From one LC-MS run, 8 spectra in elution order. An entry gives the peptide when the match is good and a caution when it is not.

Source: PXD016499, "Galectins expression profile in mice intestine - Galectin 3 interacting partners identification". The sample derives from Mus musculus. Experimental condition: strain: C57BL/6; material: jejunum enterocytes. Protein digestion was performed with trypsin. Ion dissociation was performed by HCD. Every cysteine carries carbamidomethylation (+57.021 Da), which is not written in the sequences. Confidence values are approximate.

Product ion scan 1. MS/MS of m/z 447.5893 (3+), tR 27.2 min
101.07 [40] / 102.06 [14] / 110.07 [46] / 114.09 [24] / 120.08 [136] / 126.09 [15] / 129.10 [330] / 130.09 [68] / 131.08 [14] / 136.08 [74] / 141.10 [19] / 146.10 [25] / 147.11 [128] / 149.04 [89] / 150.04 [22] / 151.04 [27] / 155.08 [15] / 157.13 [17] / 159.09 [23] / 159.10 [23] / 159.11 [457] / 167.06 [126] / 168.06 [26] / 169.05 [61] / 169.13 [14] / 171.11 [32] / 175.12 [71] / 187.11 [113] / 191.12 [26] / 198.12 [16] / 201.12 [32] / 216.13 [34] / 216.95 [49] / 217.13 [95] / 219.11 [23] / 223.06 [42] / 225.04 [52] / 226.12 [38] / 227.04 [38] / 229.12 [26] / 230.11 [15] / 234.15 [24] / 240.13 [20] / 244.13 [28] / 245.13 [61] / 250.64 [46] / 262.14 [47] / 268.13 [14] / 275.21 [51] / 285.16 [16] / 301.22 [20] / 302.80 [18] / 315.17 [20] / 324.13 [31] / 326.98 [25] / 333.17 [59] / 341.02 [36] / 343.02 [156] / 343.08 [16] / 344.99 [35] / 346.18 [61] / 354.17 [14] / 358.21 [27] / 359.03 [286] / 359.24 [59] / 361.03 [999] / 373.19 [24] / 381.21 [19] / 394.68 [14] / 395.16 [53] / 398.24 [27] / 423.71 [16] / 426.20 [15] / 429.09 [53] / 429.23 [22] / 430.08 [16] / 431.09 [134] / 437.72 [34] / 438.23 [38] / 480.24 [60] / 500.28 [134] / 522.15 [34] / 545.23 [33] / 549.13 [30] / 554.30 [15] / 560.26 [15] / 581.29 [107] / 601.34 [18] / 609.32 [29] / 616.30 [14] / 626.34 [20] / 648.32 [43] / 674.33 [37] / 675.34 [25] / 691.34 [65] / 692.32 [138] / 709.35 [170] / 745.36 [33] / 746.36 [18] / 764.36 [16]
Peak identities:
y1 +K	147.11
y2(2+) +N	131.08
y5 +PAA	500.28
y5(2+)	250.64
y7(2+) +SK	358.21
b1 +(+42.01)-K	171.11
b2 +N	285.16
b3 +I	398.24
b5 +LD	626.34
y1-H2O	129.10
y1-NH3	130.09
y2-NH3	244.13
y3-NH3	315.17
b2-NH3	268.13
b3-NH3	381.21
b5-NH3	609.32
Interpretation: (+42.01)-KNILDSKPAANK
Probability correct: 35%
Alternative assignments: none of these - 65%

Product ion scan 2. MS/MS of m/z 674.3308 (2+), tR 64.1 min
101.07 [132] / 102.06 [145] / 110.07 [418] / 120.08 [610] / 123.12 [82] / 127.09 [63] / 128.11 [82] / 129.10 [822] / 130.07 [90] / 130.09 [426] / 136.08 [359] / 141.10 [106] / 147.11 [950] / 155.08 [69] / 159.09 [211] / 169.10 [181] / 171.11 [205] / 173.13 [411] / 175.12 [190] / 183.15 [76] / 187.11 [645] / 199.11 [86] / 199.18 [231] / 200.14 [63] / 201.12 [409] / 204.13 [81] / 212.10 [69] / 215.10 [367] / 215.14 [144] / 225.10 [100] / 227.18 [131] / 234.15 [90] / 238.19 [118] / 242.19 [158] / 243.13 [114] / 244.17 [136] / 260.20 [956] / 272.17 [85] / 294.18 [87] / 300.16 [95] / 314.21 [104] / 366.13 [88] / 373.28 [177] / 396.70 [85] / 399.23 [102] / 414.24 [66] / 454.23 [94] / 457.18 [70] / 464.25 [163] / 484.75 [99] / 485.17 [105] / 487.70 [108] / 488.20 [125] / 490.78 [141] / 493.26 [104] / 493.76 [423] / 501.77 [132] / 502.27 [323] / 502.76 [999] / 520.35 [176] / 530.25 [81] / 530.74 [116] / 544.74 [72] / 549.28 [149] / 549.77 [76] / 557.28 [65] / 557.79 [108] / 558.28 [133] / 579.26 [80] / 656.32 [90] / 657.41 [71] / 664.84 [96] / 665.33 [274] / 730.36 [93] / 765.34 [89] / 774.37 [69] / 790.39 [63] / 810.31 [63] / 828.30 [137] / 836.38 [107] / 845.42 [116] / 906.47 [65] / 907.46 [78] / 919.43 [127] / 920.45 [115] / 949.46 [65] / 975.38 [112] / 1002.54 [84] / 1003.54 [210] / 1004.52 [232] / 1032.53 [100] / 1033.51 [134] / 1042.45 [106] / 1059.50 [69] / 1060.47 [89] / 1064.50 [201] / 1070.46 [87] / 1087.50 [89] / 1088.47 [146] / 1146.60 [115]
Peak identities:
y1 +K	147.11
y2 +L	260.20
y3 +I	373.28
y4 +F	520.35
y5 +H	657.41
y7 +PE(+23.96)	907.46
y7(2+)	454.23
y8 +P	1004.52
y8(2+)	502.76
b2 +DV	215.10
b7	828.30
b8 +F	975.38
b8(2+)	488.20
b9 +I	1088.47
b9(2+)	544.74
y1-H2O	129.10
y1-NH3	130.09
y2-H2O	242.19
y6-H2O(2+)	396.70
y8-H2O(2+)	493.76
y9-H2O(2+)	558.28
b7-H2O	810.31
b9-H2O	1070.46
a2	187.11
a9	1060.47
precursor-H2O(2+)	665.33
int IL-CO	199.18
int IL	227.18
int PPE(+23.96)H	485.17
Imm-E	102.06
Imm-H	110.07
Imm-F	120.08
Interpretation: DVEPPEHFILK, carrying an aluminium ion in place of three protons (+23.958 Da) at an undetermined site
Probability correct: 90%
Alternative assignments: none in contention

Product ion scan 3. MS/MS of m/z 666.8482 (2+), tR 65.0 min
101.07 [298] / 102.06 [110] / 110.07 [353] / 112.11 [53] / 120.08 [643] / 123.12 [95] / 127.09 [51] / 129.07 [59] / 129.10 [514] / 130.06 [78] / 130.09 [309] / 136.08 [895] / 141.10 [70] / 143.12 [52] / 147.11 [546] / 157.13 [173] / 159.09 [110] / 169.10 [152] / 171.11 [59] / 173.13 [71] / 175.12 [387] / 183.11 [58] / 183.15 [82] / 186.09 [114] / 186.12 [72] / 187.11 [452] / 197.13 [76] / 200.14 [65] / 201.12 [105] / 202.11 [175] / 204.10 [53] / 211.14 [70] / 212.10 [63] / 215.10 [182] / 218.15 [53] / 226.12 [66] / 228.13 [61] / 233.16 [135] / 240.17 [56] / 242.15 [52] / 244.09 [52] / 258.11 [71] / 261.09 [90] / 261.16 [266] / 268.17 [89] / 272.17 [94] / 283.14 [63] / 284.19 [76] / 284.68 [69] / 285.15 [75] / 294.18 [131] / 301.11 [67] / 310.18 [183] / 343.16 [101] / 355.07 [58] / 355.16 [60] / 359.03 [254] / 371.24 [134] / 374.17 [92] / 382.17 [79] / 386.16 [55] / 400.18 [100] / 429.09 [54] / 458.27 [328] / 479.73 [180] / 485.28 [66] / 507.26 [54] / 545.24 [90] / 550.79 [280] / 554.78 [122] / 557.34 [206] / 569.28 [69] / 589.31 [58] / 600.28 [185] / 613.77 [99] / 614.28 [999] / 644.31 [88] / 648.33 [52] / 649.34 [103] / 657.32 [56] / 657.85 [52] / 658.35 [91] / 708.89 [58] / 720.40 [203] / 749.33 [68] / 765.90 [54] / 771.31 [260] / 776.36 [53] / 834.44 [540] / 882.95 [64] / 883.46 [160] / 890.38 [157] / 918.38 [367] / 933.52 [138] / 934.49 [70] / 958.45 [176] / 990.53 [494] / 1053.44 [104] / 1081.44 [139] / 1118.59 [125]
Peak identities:
y1 +R	175.12
y3 +PV	371.24
y4 +S	458.27
y5 +V	557.34
y6 +Y	720.40
y7 +N	834.44
y8 +V	933.52
y9 +G	990.53
y10 +Q	1118.59
b2 +N(+0.98)V	215.10
b3 +Q	343.16
b4 +G	400.18
b7 +VNY	776.36
y10-H2O(2+)	550.79
b4-H2O	382.17
a2	187.11
precursor-H2O(2+)	657.85
int VQG	285.15
Imm-Q	101.07
Imm-Y	136.08
Interpretation: N(+0.98)VQGVNYVSPVR
Probability correct: 98%
Alternative assignments: none in contention

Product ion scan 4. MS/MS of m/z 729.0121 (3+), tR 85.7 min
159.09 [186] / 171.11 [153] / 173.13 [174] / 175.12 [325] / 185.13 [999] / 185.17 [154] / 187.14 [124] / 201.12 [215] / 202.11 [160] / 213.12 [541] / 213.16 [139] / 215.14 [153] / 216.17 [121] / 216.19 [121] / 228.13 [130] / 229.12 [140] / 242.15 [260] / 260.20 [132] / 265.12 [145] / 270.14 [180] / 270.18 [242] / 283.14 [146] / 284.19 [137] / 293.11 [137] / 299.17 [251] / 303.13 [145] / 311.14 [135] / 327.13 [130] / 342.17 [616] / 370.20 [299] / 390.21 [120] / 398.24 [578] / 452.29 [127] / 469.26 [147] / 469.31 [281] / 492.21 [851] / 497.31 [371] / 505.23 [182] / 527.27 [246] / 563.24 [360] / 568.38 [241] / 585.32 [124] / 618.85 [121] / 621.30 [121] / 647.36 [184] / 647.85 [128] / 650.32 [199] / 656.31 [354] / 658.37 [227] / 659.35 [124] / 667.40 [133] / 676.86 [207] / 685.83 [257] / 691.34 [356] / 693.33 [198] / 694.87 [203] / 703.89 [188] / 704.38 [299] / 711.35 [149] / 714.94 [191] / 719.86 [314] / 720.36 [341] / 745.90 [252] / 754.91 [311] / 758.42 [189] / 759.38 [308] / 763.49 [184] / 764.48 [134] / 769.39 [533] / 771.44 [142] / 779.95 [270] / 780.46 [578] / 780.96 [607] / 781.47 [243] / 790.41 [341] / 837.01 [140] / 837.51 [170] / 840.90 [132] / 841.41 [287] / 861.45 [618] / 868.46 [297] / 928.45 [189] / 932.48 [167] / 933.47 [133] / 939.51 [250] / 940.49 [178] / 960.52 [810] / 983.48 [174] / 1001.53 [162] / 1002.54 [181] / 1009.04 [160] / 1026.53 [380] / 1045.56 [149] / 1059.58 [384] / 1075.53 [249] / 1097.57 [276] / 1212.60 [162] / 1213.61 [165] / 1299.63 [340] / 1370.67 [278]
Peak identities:
y1 +R	175.12
y3 +TN	390.21
y4 +H	527.27
y5 +E	656.31
y6 +I	769.39
y7 +V	868.46
y8 +A	939.51
y9 +S	1026.53
y10 +A	1097.57
y11 +D	1212.60
y12 +S	1299.63
y12(2+)	650.32
y13 +A	1370.67
y13(2+)	685.83
y14(2+) +F	759.38
y15(2+) +Y	840.90
b2 +(+42.01)-AV	213.12
b3 +E	342.17
b4 +Y	505.23
a2	185.13
y11 M+1	1213.61
Interpretation: (+42.01)-AVEYYFASDASAVIEHTNR
Probability correct: 85%
Alternative assignments: none of these - 15%

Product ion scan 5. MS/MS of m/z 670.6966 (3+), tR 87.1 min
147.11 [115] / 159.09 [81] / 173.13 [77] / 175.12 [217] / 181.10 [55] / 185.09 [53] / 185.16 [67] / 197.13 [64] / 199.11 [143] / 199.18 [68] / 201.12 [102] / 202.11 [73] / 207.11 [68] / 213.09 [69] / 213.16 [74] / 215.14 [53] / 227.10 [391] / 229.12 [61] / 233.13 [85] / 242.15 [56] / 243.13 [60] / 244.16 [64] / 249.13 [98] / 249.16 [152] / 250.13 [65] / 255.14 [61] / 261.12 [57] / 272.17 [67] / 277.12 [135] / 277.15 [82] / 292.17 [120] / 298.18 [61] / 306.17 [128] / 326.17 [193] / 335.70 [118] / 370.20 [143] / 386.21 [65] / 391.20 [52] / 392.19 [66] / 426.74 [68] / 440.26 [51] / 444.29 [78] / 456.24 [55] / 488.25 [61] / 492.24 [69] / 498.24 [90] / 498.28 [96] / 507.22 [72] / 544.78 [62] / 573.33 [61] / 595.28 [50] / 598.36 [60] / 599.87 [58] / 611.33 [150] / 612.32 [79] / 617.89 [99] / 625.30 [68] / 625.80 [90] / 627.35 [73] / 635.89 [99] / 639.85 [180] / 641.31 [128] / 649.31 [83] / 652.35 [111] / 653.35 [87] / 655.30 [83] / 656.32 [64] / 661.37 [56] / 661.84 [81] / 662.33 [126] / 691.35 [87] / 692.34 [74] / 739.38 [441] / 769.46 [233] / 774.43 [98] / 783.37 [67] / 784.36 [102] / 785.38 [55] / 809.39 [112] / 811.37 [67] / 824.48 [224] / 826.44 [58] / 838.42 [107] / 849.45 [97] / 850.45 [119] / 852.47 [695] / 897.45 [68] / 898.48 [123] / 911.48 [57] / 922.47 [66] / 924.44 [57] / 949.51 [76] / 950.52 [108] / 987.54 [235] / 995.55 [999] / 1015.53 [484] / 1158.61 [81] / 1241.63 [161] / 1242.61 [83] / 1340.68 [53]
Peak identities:
y1 +R	175.12
y4 +VLG	444.29
y5 +E	573.33
y6(2+) +P	335.70
y7 +V	769.46
y9 +PE	995.55
y9(2+)	498.28
y10 +Y	1158.61
b4	498.24
b5 +I	611.33
b5(2+)	306.17
b6 +Q	739.38
b6(2+)	370.20
b7 +L	852.47
b7(2+)	426.74
b8 +Y	1015.53
b10 +PE	1241.63
b11 +V	1340.68
y11-H2O(2+)	627.35
b10-H2O(2+)	612.32
b11-NH3(2+)	662.33
a7	824.48
a8	987.54
int VL-CO	185.16
int VP	197.13
int PE-CO	199.11
int EV-CO	201.12
int VL	213.16
int PE	227.10
int EV	229.12
int YP-CO	233.13
int IQ	242.15
int LY-CO	249.16
int YP	261.12
int LY	277.15
int PEV	326.17
Interpretation: (+42.01)-RGQNIQLYPEVPEVLGR
Probability correct: 55%
Alternative assignments: none of these - 45%

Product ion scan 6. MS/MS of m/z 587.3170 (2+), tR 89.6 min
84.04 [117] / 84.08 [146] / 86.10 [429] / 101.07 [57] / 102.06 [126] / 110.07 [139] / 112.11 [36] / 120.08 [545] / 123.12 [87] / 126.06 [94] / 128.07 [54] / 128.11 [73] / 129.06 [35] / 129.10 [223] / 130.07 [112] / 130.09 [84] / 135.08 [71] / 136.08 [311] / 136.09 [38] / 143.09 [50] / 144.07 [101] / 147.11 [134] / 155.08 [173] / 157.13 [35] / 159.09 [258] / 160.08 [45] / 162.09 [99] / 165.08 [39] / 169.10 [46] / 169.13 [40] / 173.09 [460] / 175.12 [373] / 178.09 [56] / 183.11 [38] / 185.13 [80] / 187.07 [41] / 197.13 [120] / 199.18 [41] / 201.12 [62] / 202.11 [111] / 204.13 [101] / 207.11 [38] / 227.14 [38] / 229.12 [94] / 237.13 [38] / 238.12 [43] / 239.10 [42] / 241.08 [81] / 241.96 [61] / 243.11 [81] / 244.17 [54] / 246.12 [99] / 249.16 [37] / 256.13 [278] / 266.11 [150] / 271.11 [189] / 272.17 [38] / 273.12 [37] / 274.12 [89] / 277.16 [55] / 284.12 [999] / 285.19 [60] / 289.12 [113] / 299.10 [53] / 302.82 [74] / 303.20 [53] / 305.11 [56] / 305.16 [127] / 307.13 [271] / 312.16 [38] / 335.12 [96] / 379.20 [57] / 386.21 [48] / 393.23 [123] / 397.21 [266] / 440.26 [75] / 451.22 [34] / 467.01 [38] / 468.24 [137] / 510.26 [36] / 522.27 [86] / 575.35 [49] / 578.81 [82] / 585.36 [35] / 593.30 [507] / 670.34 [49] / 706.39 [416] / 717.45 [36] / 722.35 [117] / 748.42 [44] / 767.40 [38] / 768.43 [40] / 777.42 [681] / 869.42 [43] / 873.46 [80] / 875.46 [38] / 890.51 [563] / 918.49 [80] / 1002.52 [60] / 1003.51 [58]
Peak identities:
y1 +R	175.12
y3 +FA	393.23
y4 +E	522.27
y5 +A	593.30
y6 +I	706.39
y7 +A	777.42
y8 +L	890.51
b2 +(+26.02)-EQ	284.12
b3 +L	397.21
b4 +A	468.24
b2-H2O	266.11
b3-H2O	379.20
b4-NH3	451.22
a1	128.07
a2	256.13
precursor-NH3(2+)	578.81
int LA-CO	157.13
int LA	185.13
Imm-E-H2O	84.04
Imm-L/I	86.10
Imm-Q	101.07
Imm-E	102.06
Imm-F	120.08
Interpretation: (+26.02)-EQLAIAEFAR
Probability correct: 85%
Alternative assignments: none of these - 15%

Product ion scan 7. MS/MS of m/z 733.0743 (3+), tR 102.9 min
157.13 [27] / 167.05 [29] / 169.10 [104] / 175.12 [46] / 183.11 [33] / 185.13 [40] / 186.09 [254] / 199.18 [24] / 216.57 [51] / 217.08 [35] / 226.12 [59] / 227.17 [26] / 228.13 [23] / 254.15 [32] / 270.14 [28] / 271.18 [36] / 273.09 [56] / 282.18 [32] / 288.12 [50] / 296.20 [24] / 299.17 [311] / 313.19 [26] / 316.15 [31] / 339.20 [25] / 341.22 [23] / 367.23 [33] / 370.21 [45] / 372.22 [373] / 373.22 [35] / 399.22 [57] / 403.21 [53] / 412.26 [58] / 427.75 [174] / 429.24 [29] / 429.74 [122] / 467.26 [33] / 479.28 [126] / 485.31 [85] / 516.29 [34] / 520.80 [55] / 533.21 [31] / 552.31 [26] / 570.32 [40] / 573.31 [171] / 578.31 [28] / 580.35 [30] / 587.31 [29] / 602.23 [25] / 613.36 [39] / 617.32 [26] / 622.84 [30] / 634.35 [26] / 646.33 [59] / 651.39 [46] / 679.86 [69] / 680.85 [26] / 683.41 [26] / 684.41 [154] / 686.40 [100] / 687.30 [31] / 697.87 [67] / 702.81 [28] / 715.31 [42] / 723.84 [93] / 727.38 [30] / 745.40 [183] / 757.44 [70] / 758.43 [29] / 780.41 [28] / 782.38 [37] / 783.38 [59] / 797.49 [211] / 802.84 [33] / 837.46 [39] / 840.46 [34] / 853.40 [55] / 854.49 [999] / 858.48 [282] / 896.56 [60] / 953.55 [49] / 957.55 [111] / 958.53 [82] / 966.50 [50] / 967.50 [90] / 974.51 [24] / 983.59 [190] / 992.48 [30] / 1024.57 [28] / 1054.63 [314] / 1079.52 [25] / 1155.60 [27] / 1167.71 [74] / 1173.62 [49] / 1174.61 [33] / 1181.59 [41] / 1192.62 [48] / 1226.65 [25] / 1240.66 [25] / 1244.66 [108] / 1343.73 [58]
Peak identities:
y1 +R	175.12
y4 +GNG	403.21
y5 +L	516.29
y6 +G	573.31
y7 +L	686.40
y8 +A	757.44
y9 +P	854.49
y9(2+)	427.75
y10 +V	953.55
y12(2+) +DA	570.32
y13 +T	1240.66
b6	646.33
b7 +V	745.40
b8 +L	858.48
b8(2+)	429.74
b9 +V	957.55
b9(2+)	479.28
b11 +TD	1173.62
b11(2+)	587.31
b12 +A	1244.66
b12(2+)	622.84
b13 +V	1343.73
y9-NH3	837.46
b7-H2O	727.38
b8-H2O	840.46
b10-H2O(2+)	520.80
b11-H2O(2+)	578.31
b12-H2O	1226.65
int AL-CO	157.13
int PA	169.10
int AL	185.13
int QG	186.09
int TD	217.08
int PQ	226.12
int GLG	228.13
int PAL	282.18
int TDA	288.12
int QGL	299.17
int VTD	316.15
int AVPA	339.20
int LGLG	341.22
int LVTD	429.24
Interpretation: (+42.01)-AHPQGLVLVTDAVPALGLGNGR
Probability correct: 65%
Alternative assignments: none of these - 35%

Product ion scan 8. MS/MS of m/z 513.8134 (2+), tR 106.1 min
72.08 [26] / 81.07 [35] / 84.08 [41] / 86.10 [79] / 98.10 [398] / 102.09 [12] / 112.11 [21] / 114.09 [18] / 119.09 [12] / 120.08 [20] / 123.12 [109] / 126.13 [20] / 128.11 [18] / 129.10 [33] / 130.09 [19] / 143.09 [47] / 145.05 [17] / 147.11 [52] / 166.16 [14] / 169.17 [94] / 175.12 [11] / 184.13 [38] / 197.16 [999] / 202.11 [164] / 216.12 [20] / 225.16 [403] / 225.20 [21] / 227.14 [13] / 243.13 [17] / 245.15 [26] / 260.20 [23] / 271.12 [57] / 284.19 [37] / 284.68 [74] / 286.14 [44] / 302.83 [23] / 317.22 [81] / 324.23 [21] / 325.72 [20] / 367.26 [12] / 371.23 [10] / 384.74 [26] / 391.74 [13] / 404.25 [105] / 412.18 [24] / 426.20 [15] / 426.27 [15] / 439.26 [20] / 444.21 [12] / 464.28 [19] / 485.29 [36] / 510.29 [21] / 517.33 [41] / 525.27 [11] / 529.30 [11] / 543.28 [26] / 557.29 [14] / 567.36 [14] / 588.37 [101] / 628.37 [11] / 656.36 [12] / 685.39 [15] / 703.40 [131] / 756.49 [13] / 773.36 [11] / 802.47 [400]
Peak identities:
y1 +K	147.11
y2 +L	260.20
y3 +G	317.22
y4 +S	404.25
y5 +L	517.33
y6 +A	588.37
y7 +D	703.40
y8 +V	802.47
b2 +(+26.02)-VV	225.16
b3 +V	324.23
b4 +D	439.26
b5 +A	510.29
y1-H2O	129.10
y1-NH3	130.09
y7-H2O	685.39
a1	98.10
a2	197.16
int VDA	286.14
int LSGL	371.23
Imm-V	72.08
Imm-K-NH3	84.08
Imm-L/I	86.10
Interpretation: (+26.02)-VVVDALSGLK
Probability correct: 80%
Alternative assignments: none of these - 20%